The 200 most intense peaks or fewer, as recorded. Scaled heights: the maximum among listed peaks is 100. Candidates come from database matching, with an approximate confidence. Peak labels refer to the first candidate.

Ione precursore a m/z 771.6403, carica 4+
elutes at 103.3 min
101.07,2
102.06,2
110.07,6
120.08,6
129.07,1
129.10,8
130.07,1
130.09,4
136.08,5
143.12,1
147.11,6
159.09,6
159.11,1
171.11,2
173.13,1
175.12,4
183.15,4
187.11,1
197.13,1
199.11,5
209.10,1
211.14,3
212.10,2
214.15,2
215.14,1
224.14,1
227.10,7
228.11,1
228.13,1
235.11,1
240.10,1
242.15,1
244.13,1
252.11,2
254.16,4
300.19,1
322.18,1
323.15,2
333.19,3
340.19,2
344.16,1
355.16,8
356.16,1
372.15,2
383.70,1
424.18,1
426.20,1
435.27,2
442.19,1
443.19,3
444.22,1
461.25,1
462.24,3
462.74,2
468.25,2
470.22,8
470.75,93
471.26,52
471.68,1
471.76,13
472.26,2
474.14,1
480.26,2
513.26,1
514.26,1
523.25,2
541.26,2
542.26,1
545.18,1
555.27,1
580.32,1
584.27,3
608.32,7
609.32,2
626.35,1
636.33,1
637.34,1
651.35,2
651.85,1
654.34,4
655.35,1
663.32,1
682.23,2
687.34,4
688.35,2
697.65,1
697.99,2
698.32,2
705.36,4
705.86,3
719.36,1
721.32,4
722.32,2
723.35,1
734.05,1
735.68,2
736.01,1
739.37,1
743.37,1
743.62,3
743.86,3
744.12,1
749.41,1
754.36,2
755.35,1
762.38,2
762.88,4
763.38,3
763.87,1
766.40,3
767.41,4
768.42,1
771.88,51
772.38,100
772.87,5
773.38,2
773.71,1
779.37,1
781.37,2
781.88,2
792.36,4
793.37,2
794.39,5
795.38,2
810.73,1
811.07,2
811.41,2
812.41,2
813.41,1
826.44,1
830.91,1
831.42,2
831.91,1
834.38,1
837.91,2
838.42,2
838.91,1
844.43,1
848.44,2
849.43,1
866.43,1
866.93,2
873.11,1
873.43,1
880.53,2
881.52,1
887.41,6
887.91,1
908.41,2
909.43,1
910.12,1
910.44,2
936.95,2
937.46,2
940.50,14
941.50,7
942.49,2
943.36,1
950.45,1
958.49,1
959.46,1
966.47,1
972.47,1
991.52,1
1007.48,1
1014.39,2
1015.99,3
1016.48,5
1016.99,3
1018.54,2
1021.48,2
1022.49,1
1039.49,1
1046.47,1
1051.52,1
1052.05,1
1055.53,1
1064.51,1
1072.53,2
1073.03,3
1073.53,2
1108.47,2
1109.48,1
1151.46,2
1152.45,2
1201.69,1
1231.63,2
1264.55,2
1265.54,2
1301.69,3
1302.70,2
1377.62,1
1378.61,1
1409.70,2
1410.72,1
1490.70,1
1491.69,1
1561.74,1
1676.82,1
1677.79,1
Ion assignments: {"147.11": "y1", "333.19": "y2", "461.25": "y3", "687.34": "y5", "940.50": "y7", "470.75": "y7^2", "1055.53": "y8", "1409.70": "y12", "705.36": "y12^2", "762.38": "y13^2", "830.91": "y14^2", "866.43": "y15^2", "697.65": "y18^3", "810.73": "y21^3", "743.37": "y26^4", "211.14": "b2", "340.19": "b3", "468.25": "b4", "555.27": "b5", "654.34": "b6", "1201.69": "b11", "837.91": "b15^2", "1072.53": "b20^2", "129.10": "y1-H2O", "130.09": "y1-NH3", "444.22": "y3-NH3", "462.24": "y7-NH3^2", "636.33": "b6-H2O", "183.15": "a2", "626.35": "a6", "159.11": "SV-CO internal", "171.11": "PT-CO internal", "187.11": "SV internal", "199.11": "PT internal", "209.10": "HA internal", "212.10": "NP internal", "227.10": "PE internal", "252.11": "HN internal", "254.16": "PR internal", "300.19": "SVL internal", "322.18": "LHA internal", "323.15": "AHN internal", "355.16": "PEQ internal", "435.27": "LLHA internal", "442.19": "PEQS internal", "470.22": "PTGVD internal", "474.14": "C[+47.9847]AHN internal", "480.26": "PRPE internal", "541.26": "PEQSV internal", "608.32": "PRPEQ internal", "794.39": "PRPEQW internal", "101.07": "imm Q", "102.06": "imm E", "110.07": "imm H", "159.09": "imm W", "228.11": "PE internal isotope", "356.16": "PEQ internal isotope", "462.74": "y7-NH3^2 isotope", "471.26": "y7^2 isotope", "471.76": "y7^2 2nd isotope", "472.26": "y7^2 3rd isotope", "542.26": "PEQSV internal isotope", "609.32": "PRPEQ internal isotope", "655.35": "b6 isotope", "688.35": "y5 isotope", "697.99": "y18^3 isotope", "698.32": "y18^3 2nd isotope", "705.86": "y12^2 isotope", "743.62": "y26^4 isotope", "743.86": "y26^4 2nd isotope", "744.12": "y26^4 3rd isotope", "811.07": "y21^3 isotope", "811.41": "y21^3 2nd isotope", "866.93": "y15^2 isotope", "941.50": "y7 isotope", "1073.03": "b20^2 isotope", "1073.53": "b20^2 2nd isotope", "1410.72": "y12 isotope"}
Peptide call: IPEQSVLLLHAC[+47.9847]AHNPTGVDPRPEQWK
Estimated probability: 35%
Measured neutral mass: 3082.532 Da

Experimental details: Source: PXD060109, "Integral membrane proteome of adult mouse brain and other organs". The biological material was derived from Mus musculus. The sample: genotype: wild type; material: forebrain; extract: integral membrane fraction (carbonate-extracted); time: adult. The digesting enzyme was trypsin.